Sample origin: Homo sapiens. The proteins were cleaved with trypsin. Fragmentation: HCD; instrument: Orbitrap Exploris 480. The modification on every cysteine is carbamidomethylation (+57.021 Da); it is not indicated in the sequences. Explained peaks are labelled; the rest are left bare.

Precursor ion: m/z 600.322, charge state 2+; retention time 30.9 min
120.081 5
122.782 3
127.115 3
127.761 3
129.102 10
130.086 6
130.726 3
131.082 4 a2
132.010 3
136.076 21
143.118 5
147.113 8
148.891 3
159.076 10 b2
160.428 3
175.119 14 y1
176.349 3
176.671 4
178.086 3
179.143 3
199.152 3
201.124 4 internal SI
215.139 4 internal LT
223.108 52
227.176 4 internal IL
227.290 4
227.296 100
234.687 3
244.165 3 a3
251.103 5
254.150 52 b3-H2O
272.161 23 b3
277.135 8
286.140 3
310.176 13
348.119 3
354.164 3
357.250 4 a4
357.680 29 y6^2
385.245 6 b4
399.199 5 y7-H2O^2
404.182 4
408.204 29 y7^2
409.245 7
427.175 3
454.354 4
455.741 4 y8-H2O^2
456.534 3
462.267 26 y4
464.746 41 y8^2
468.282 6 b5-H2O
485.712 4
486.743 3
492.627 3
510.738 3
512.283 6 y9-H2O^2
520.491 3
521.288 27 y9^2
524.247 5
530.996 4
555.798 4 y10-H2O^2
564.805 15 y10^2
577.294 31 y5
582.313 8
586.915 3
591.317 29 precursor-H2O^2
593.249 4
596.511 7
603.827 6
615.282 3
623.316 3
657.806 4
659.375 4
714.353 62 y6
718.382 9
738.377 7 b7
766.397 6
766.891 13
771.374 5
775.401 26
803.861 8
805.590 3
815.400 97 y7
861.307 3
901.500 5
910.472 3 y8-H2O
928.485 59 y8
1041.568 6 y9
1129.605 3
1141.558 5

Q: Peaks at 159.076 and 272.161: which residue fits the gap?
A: The spacing comes out at 113.085. That corresponds to leucine or isoleucine (L/I), residue mass 113.084.

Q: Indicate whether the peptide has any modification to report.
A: Modifications to report: none.

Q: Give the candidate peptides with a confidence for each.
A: ASILTHDSSIR
Confidence: 99%
Alternatives: -

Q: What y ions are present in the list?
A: y1, y4, y5, y6, y7, y8, y9 and y10.

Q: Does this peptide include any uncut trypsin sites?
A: The peptide contains none.

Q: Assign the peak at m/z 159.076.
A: m/z 159.076 is identified as b2, representing the first 2 residues (AS), charge 1+.